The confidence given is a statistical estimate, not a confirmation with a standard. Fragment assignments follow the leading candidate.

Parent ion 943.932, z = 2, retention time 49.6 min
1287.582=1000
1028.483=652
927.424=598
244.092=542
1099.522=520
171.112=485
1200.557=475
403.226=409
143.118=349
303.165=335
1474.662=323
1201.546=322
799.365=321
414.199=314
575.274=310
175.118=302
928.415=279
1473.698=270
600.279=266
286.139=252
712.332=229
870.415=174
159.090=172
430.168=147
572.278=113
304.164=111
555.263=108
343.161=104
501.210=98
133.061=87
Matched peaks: 1287.582 = y13, 1028.483 = y10, 927.424 = y9, 244.092 = internal DQ, 1099.522 = y11, 171.112 = b2, 1200.557 = y12, 403.226 = y3, 143.118 = a2, 799.365 = y7, 414.199 = b4, 575.274 = y5, 175.118 = y1, 1473.698 = y14, 600.279 = b5, 286.139 = b3, 712.332 = y6, 870.415 = y8, 159.090 = W immonium, 430.168 = internal DQW, 572.278 = a5, 304.164 = y2, 343.161 = internal VDQ
ID: AVDQWSTATGASHGDVER, confident, 99%
Mods: none
Bonds covered: 15 of 17
Organism: Rattus norvegicus
Order not fixed by the main ion series: A1-V2, G14-D15

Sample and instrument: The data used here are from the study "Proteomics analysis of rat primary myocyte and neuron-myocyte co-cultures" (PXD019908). Sample from Rattus norvegicus. The enzyme used for digestion was trypsin. The measurements were made on Q Exactive.